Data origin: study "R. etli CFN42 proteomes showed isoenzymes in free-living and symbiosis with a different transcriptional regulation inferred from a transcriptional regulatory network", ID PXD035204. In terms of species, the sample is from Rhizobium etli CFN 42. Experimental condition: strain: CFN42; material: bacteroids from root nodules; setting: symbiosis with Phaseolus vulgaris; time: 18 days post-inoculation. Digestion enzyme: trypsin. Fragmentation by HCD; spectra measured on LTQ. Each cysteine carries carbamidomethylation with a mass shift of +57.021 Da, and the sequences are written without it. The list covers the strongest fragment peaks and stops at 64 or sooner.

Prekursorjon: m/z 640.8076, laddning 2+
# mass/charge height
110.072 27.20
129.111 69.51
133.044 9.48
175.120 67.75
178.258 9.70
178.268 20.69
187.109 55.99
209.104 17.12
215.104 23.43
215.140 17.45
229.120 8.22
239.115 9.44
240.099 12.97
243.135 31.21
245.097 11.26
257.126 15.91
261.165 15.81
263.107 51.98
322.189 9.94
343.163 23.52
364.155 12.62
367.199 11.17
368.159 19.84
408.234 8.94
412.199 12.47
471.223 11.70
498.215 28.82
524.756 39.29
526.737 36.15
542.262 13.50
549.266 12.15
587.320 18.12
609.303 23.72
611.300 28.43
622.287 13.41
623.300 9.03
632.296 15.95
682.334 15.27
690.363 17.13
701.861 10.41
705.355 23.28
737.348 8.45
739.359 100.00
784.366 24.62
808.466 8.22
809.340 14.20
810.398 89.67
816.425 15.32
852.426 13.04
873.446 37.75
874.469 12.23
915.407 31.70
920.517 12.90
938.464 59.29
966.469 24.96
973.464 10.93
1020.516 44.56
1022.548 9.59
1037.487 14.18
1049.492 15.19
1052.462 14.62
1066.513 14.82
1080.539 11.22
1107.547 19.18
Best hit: DVQQAGAICYR - 0.99
Precursor mass error: +2.1 ppm
Bonds covered: 8 of 10
Species: Rhizobium etli
Precursor neutral mass: 1279.601 Da
Order not fixed by the main ion series: D1-V2, C9-Y10
What each peak is:
- y6, 739.359
- y7, 810.398
- y1, 175.120
- y8, 938.464
- a2, 187.109
- y3, 498.215
- y4, 611.300
- b3, 343.163
- b2, 215.104
- p-17(2+), 632.296
- internal-QAG, 257.126
- y5, 682.334
- y9-17, 1049.492
- y9, 1066.513
- b5, 542.262
- b4, 471.223
- immonium C(cam), 133.044
Probable second peptide in the scan: TEHMFFEGER (2+), giving b3 368.159, y6 784.366, y7 915.407, y8 1052.462